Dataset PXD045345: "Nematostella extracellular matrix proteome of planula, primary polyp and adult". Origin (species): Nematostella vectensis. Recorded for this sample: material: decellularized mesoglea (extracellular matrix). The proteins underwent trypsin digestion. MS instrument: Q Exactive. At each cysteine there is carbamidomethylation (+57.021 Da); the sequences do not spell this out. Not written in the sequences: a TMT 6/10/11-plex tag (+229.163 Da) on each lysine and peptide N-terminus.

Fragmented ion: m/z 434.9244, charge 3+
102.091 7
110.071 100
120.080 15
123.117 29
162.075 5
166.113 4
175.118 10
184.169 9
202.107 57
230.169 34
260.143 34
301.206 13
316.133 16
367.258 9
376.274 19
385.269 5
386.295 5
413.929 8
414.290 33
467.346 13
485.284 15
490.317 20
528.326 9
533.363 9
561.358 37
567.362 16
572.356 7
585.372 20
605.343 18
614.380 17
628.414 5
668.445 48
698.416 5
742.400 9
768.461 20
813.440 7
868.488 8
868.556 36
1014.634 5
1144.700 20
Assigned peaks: 376.274 y1; 490.317 y2; 605.343 y3; 742.400 y4; 301.206 b1; 414.290 b2; 561.358 b3; 698.416 b4; 813.440 b5; 386.295 a2; 533.363 a3; 110.071 immonium H; 120.080 immonium F; 230.169 intact tag
Likeliest peptide: ALFHDNK, secure, 99%
PTMs: only the fixed ones | Precursor error: +1.2 ppm | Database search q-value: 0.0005 | Source protein: RING-type domain-containing protein (NEMVEDRAFT_v1g198272, A7RK42) | Protein positions: 438-444 | Taxon: Nematostella vectensis | Precursor neutral mass: 1301.751 Da | Order not shown by the fragments: none